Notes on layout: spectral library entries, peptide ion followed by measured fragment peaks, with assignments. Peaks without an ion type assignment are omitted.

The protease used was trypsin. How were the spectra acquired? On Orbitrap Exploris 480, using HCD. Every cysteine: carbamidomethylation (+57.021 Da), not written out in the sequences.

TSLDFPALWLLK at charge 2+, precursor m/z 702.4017
(840.5344, 100) [y7]
(120.0810, 67) [F immonium]
(129.1024, 51) [y1-H2O]
(189.0870, 48) [b2]
(1102.6311, 48) [y9]
(987.6044, 36) [y8]
(161.0923, 29) [a2]
(417.1980, 26) [b4]
(284.1605, 21) [b3-H2O]
(201.1234, 16) [int(SL)]
(1215.7202, 16) [y10]
(147.1130, 14) [y1]
(229.1180, 13) [int(LD)]
(559.3627, 12) [y4]
(173.1288, 12) [int(SL-CO)]
(316.1499, 12) [int(SLD)]
(171.0766, 11) [b2-H2O]
(743.4885, 10) [y6]
(420.7698, 10) [y7++]
(694.4277, 9) [int(PALWLL)]
(373.2796, 8) [y3]
(494.3058, 7) [y8++]
(260.1978, 7) [y2]
(468.2593, 7) [int(PALW)]
(546.2563, 7) [b5-H2O]
(282.1808, 7) [int(PAL)]
(185.1287, 6) [int(AL)]
Probability: 0.99

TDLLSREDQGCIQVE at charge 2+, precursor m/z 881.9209
(1388.6528, 100) [b12]
(1275.5663, 85) [b11]
(148.0608, 65) [y1]
(330.1664, 63) [b3]
(247.1284, 63) [y2]
(1058.5134, 58) [b9]
(638.2845, 58) [b11++]
(357.1769, 53) [y3-H2O]
(1516.7101, 52) [b13]
(101.0712, 48) [Q immonium]
(930.4559, 45) [b8]
(1360.6600, 45) [a12]
(1115.5320, 43) [b10]
(217.0819, 32) [b2]
(375.1887, 31) [y3]
(808.8942, 30) [b14++ 13C]
(758.8602, 26) [b13++]
(133.0432, 24) [C(cam) immonium]
(808.3926, 24) [b14++]
(694.8272, 23) [b12++]
(558.2728, 19) [b10++]
(358.1624, 18) [y3-NH3]
(1320.5779, 18) [y11]
Probability: 0.99

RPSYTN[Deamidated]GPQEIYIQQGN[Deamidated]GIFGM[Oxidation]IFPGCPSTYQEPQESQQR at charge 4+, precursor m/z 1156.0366
(872.4212, 100) [y7]
(946.4160, 45) [y16++]
(436.7143, 41) [y7++]
(1001.4649, 33) [y8]
(789.3627, 30) [y13++]
(1244.5873, 25) [b11]
(1577.7206, 24) [y13]
(1129.5211, 23) [y9]
(720.3311, 22) [b6]
(566.2568, 21) [b10++]
(704.3301, 19) [b12++]
(1520.7357, 18) [b13]
(518.2682, 18) [y4]
(315.1118, 17) [int(PGC)]
(1131.5092, 17) [b10]
(136.0756, 17) [Y immonium]
(622.7987, 17) [b11++]
(1407.6582, 15) [b12]
(1891.8220, 13) [y16]
(647.3092, 13) [y5]
(120.0808, 12) [F immonium]
(1019.9584, 10) [y17++]
(1648.8016, 8) [b14]
(760.8706, 8) [b13++]
(1227.5710, 8) [b11-NH3]
(1133.5389, 8) [b20++]
(706.3050, 8) [int(PSTYQE)]
(888.9342, 7) [b15++]
(605.3033, 7) [b5]
(175.1189, 7) [y1]
(1393.6355, 7) [y11]
(254.1610, 7) [b2]
(777.3518, 7) [b7]
(303.1774, 7) [y2]
(775.3698, 6) [y6]
(1162.0541, 6) [b21++]
(1235.5695, 5) [b22++]
(226.1173, 5) [int(PQ)]
(1112.5063, 5) [y9-NH3]
(355.1619, 5) [int(PQE)]
(577.2601, 5) [int(PSTYQ)]
(869.3777, 5) [y14++]
(258.1096, 5) [int(QE)]
(133.0431, 5) [C(cam) immonium]
(1776.8463, 5) [b15]
Probability: 0.95

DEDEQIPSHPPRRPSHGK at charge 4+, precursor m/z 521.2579
(676.8691, 100) [y12++]
(217.0822, 43) [a2]
(451.5817, 38) [y12+++]
(245.0769, 27) [b2]
(129.1026, 15) [y1-H2O]
(373.1363, 15) [int(DEQ)]
(102.0551, 14) [E immonium]
(733.9114, 13) [y13++ 13C]
(733.4102, 13) [y13++]
(613.3217, 10) [y16+++]
(797.4447, 10) [y14++]
(516.2960, 9) [y9++]
(110.0713, 9) [H immonium]
(101.0712, 9) [Q immonium]
(668.3641, 6) [y12-NH3++]
(628.3462, 5) [y11++]
(360.1024, 5) [b3]
(489.6118, 4) [y13+++ 13C]
(240.0981, 4) [int(EQ-H2O)]
(355.1252, 4) [int(DEQ-H2O)]
(788.9285, 3) [y14-NH3++]
(489.2773, 3) [y13+++]
(258.1087, 3) [int(EQ)]
(584.8281, 3) [y10++]
(147.1132, 3) [y1]
(227.0672, 3) [b2-H2O]
(667.8641, 2) [y12-H2O++]
(130.0864, 2) [y1-NH3]
(419.2325, 2) [y11+++]
(507.7765, 2) [y9-NH3++]
Probability: 0.99

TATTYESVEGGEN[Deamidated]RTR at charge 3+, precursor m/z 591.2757
(800.3670, 100) [y14++]
(699.3190, 75) [y12++]
(749.8434, 59) [y13++]
(145.0974, 58) [a2]
(617.7875, 41) [y11++]
(173.0924, 37) [b2]
(553.2660, 32) [y10++]
(585.2750, 20) [precursor-H2O+++]
(136.0760, 20) [Y immonium]
(102.0551, 12) [E immonium]
(835.8849, 12) [y15++]
(395.6936, 9) [y7++]
(185.0920, 8) [int(TT-H2O)]
(791.3629, 8) [y14-H2O++]
(608.7841, 7) [y11-H2O++]
(509.7522, 7) [y9++]
(274.1424, 7) [b3]
(432.2685, 6) [y3]
(175.1199, 6) [y1]
(357.1772, 6) [b4-H2O]
(460.2177, 6) [y8++]
(203.1026, 5) [int(TT)]
(741.3336, 4) [y13-NH3++]
(256.1294, 4) [b3-H2O]
(773.3517, 4) [y7-NH3]
Probability: 0.95